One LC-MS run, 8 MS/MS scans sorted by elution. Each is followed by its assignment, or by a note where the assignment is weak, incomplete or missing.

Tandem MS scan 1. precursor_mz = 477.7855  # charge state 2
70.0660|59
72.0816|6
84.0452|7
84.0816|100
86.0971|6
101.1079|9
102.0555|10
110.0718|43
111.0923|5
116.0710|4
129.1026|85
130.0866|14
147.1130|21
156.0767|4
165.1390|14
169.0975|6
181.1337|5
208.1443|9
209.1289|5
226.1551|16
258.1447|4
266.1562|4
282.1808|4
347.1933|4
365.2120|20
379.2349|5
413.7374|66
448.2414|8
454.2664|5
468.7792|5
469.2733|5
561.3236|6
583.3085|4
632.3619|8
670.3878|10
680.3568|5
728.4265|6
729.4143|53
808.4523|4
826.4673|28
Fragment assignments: y1 +K 147.1130, y3 +AE 347.1933, y4 +T 448.2414, y5 +I 561.3236, y6 +A 632.3619, y7 +P 729.4143, y7^2+ 365.2120, y8 +P 826.4673, y8^2+ 413.7374, b2 +KP 226.1551, b8 808.4523, y1-18 129.1026, y1-17 130.0866, y2-18 258.1447, b2-18 208.1443, b2-17 209.1289, a1 101.1079, p-18^2+ 468.7792, p-17^2+ 469.2733, internal-PA 169.0975, internal-PAI 282.1808, internal-PPAI 379.2349, internal-PAITA 454.2664, internal-PAITAE 583.3085, immonium P 70.0660, immonium E-18 84.0452, immonium K-17 84.0816, immonium L/I 86.0971, immonium E 102.0555
Call: KPPAITAEK [very high]
PTMs: none | Elemental formula: C43H75N11O13 | Calculated monoisotopic mass: 953.5546 Da | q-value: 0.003 | Precursor neutral mass: 953.556 Da | Residues the ladder does not order: A7-E8

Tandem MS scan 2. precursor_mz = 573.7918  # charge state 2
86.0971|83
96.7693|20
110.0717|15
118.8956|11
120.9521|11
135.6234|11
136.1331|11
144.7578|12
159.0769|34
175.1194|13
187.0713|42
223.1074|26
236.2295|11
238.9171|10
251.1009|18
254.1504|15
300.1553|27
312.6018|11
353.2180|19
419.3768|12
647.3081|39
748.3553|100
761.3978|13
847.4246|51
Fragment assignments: y1 +R 175.1194, y5 647.3081, y6 +T 748.3553, y7 +V 847.4246, b2 +EG 187.0713, b3 +I 300.1553, a2 159.0769, immonium L/I 86.0971
Call: EGIVTSQEQR [high]
PTMs: none | Elemental formula: C46H79N15O19 | Calculated monoisotopic mass: 1145.5677 Da | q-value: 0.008 | Precursor neutral mass: 1145.569 Da | Residues the ladder does not order: E1-G2, S6-Q9

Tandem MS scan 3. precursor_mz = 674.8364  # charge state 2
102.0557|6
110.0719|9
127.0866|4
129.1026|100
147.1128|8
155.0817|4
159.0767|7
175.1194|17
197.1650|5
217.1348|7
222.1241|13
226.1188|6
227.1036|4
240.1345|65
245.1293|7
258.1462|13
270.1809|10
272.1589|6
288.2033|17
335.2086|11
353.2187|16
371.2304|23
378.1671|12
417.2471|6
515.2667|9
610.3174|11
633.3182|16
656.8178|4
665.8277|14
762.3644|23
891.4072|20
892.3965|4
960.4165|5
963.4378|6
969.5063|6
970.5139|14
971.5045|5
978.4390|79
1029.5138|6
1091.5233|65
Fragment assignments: -
Call: no confident match
Precursor neutral mass: 1347.658 Da

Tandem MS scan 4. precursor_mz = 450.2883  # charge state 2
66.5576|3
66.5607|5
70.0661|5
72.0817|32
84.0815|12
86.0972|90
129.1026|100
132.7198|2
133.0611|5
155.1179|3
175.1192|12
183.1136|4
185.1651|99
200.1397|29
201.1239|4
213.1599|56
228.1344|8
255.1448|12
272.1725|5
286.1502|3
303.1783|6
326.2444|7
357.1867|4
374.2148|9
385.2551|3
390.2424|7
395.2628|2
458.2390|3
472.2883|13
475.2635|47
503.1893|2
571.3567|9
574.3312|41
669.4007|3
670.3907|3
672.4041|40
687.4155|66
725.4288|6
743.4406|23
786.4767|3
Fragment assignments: y1 +R 175.1192, y3 +GA 303.1783, y4 +A 374.2148, y5 +T 475.2635, y6 +V 574.3312, y7 +I 687.4155, y8 +V 786.4767, b2 +LV 213.1599, b3 +I 326.2444, y3-17 286.1502, y4-17 357.1867, y5-17 458.2390, y7-18 669.4007, y7-17 670.3907, a2 185.1651, internal-VT-18 183.1136, internal-VT 201.1239, immonium V 72.0817, immonium L/I 86.0972
Call: LVIVTAGAR [high]
PTMs: none | Elemental formula: C40H74N12O11 | Calculated monoisotopic mass: 898.5600 Da | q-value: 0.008 | Precursor neutral mass: 898.562 Da | Residues the ladder does not order: G7-A8

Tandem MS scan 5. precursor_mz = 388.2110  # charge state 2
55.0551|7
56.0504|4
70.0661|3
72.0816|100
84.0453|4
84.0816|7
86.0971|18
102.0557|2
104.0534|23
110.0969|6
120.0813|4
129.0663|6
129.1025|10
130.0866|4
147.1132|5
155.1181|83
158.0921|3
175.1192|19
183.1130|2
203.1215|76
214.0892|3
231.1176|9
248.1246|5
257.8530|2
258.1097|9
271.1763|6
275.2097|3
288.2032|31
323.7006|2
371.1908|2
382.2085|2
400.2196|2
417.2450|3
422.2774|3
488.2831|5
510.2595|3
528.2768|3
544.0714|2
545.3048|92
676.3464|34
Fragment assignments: y1 +R 175.1192, y2 +L 288.2032, y3 +E 417.2450, y4 +A 488.2831, y5 +G 545.3048, y6 +M 676.3464, b2 +VM 231.1176, y1-17 158.0921, y2-17 271.1763, y3-17 400.2196, y5-17 528.2768, a2 203.1215, internal-GA 129.0663, internal-GAE 258.1097, internal-GAEL 371.1908, immonium V 72.0816, immonium E-18 84.0453, immonium L/I 86.0971, immonium E 102.0557, immonium M 104.0534
Call: VMGAELR [low]; else VMGAEIR [low]
The I/L forms fit the peaks equally well.
Precursor neutral mass: 774.407 Da

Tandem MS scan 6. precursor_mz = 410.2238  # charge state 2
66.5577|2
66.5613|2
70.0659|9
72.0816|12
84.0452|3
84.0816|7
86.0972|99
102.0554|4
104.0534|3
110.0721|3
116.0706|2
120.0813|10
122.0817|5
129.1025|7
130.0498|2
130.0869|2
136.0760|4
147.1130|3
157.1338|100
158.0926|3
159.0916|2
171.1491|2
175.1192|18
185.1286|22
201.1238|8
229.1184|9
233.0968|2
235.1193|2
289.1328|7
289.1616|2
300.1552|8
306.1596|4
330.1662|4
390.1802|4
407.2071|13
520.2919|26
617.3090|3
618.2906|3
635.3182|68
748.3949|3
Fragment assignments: y1 +R 175.1192, y2 +M 306.1596, y3 +T 407.2071, y4 +L 520.2919, y5 +D 635.3182, b2 +AL 185.1286, b3 +D 300.1552, y1-17 158.0926, y2-17 289.1328, y3-17 390.1802, y5-18 617.3090, y5-17 618.2906, a2 157.1338, internal-LD-28 201.1238, internal-LD 229.1184, internal-TM 233.0968, internal-DLT 330.1662, immonium L/I 86.0972, immonium M 104.0534
Call: ALDLTMR [high]
PTMs: none | Elemental formula: C34H62N10O11S | Calculated monoisotopic mass: 818.4320 Da | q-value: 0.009 | Precursor neutral mass: 818.433 Da | Residues the ladder does not order: A1-L2

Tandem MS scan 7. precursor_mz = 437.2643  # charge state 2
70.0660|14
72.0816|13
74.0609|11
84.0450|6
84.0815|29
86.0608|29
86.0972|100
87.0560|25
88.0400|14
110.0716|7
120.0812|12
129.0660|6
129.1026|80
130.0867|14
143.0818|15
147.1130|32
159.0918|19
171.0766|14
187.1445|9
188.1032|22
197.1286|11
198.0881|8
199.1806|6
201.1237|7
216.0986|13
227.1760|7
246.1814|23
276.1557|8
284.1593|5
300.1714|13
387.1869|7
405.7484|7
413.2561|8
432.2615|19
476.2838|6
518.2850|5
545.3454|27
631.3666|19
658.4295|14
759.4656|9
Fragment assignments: -
Call: unknown
Precursor neutral mass: 872.514 Da

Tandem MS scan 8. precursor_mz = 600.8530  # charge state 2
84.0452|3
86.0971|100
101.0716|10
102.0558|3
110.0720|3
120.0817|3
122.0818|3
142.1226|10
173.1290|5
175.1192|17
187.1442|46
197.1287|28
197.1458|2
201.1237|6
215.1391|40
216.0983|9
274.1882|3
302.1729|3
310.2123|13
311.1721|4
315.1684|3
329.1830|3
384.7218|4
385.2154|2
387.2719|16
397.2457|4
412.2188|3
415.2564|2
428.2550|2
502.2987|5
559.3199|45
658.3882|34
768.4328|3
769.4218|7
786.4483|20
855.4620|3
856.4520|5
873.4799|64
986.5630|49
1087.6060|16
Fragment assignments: y1 +R 175.1192, y2 +V 274.1882, y3 +I 387.2719, y4 +D 502.2987, y5 +G 559.3199, y6 +V 658.3882, y7 +Q 786.4483, y8 +S 873.4799, y9 +L 986.5630, y10 +T 1087.6060, b2 +IT 215.1391, b4 +LS 415.2564, y7-18 768.4328, y7-17 769.4218, y7-18^2+ 384.7218, y7-17^2+ 385.2154, y8-18 855.4620, y8-17 856.4520, b2-18 197.1287, b3-18 310.2123, b4-18 397.2457, a2 187.1442, internal-LS-28 173.1290, internal-LS 201.1237, internal-SQ 216.0983, internal-TLS 302.1729, internal-LSQ-18 311.1721, internal-SQV 315.1684, internal-LSQ 329.1830, immonium Q-17 84.0452, immonium L/I 86.0971, immonium Q 101.0716
Call: ITLSQVGDIVR [high]; else ITLSQVGDVLR [very low]
More than one sequence is compatible with the scan.
PTMs: none | Elemental formula: C52H93N15O17 | Calculated monoisotopic mass: 1199.6874 Da | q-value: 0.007 | Precursor neutral mass: 1199.691 Da | Residues the ladder does not order: none

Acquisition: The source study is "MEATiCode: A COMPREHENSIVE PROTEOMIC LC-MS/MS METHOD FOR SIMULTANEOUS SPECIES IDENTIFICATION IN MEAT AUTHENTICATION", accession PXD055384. The study develops a proteomic LC-MS/MS workflow and a database of species-specific peptides to identify beef, pork, chicken, lamb and other species in raw, processed and cooked meat products for fraud detection. Only one run, a meat mixture, is in this dataset. Sample details: extract: ammonium bicarbonate protein extract, tryptic digest. Proteolysis was carried out with trypsin. Instrument: Q Exactive (fragmentation by HCD).